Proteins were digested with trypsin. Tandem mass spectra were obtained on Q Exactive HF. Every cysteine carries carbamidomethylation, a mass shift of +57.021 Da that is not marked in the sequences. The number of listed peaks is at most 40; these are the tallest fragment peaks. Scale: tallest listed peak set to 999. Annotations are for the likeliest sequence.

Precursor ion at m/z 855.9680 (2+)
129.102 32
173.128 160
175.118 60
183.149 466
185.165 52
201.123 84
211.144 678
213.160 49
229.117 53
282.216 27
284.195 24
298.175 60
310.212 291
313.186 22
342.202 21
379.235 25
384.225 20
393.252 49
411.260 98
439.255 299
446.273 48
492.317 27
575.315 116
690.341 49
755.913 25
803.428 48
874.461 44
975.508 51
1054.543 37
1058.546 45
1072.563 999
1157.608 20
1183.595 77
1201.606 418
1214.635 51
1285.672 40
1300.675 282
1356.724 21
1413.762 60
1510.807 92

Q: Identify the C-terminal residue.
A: Arginine, i.e. R.

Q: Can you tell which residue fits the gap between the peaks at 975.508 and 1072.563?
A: The step is 97.055; proline (P) has residue mass 97.053 and matches it.

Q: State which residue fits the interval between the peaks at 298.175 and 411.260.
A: Observed 113.085, residue mass 113.084, matched to leucine or isoleucine (L/I).

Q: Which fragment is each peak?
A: 175.12 y1 +R, 446.27 y4 +GTL, 575.32 y5 +E, 690.34 y6 +D, 803.43 y7 +L, 874.46 y8 +A, 975.51 y9 +T, 1072.56 y10 +P, 1201.61 y11 +E, 1300.68 y12 +V, 1413.76 y13 +L, 1510.81 y14 +P, 755.91 y14²⁺, 201.12 b2 +SI, 298.18 b3 +P, 411.26 b4 +L, 1054.54 y10-H2O, 1183.60 y11-H2O, 393.25 b4-H2O, 492.32 b5-H2O, 173.13 a2, 183.15 int IP-CO, 211.14 int IP, 229.12 int VE, 310.21 int PLV, 342.20 int LVE, 439.26 int PLVE

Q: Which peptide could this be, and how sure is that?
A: {"SIPLVEPTALDEGTLR": "high"}
Probable second peptide in the scan: VIAAAAGVDIDVLQAER [z=2] - 213.16 b2, 284.20 b3, 1058.55 y9, 1157.61 y10, 1214.64 y11, 1285.67 y12